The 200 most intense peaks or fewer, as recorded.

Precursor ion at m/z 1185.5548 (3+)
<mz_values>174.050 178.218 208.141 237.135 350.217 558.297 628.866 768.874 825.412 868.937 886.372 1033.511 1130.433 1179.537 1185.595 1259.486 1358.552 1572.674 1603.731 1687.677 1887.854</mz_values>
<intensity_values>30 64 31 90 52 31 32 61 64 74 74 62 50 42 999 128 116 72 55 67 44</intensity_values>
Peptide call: VHIHATYHQHAASTISIDTLVEEDTGTYEC(+57.02)R
Confidence: fairly confident, 90%
Modifications: carbamidomethylation on C30 | Chemical formula: C152H232N44O53S | Bonds covered: 8 of 30 | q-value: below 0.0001
Peak assignments: b2+ 237.135; b3+ 350.217; b14-H2O++ 768.874; b15-H2O++ 825.412; b16-H2O++ 868.937; y7+ 886.372; b19-H2O++ 1033.511; y9+ 1130.433; precursor-H2O+++ 1179.537; y10+ 1259.486; y11+ 1358.552; y13+ 1572.674; y16+ 1887.854

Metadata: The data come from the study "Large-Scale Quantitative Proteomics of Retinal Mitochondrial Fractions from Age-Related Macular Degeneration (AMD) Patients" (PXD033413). The sample analysed here came from Homo sapiens. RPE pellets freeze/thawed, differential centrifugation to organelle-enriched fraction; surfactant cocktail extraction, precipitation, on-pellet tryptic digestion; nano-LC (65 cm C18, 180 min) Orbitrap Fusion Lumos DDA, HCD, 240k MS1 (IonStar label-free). Protease used: trypsin. Source instrument: Orbitrap Fusion Lumos.